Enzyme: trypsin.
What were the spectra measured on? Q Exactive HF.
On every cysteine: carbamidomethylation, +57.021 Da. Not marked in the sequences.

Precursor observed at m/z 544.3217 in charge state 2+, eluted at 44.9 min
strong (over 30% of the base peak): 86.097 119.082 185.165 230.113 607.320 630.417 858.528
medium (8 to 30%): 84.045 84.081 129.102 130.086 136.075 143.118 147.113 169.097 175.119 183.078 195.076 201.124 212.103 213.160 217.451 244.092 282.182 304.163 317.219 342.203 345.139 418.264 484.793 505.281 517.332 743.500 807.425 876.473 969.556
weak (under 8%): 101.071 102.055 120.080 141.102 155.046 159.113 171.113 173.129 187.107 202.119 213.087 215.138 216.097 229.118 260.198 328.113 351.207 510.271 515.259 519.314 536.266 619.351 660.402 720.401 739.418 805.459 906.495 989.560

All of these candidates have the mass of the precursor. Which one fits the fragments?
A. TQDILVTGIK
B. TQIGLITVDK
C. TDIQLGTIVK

The answer is A, TQDILVTGIK.

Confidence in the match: 99%
Fragment annotation: imm. Q-NH3 = 84.045, imm. K-NH3 = 84.081, imm. L/I = 86.097, imm. Q = 101.071, y1-H2O = 129.102, y1-NH3 = 130.086, int GI-CO = 143.118, y1 = 147.113, int GI = 171.113, int VT-CO = 173.129, int LV-CO = 185.165, int VT = 201.124, a2 = 202.119, b2-H2O = 212.103, b2-NH3 = 213.087, int LV = 213.160, int QD-CO = 216.097, int DI = 229.118, b2 = 230.113, int QD = 244.092, y2 = 260.198, y3 = 317.219, b3-NH3 = 328.113, int DIL = 342.203, b3 = 345.139, y4 = 418.264, y9-H2O^2 = 484.793, y5 = 517.332, y6 = 630.417, y7 = 743.500, y8 = 858.528, y9-NH3 = 969.556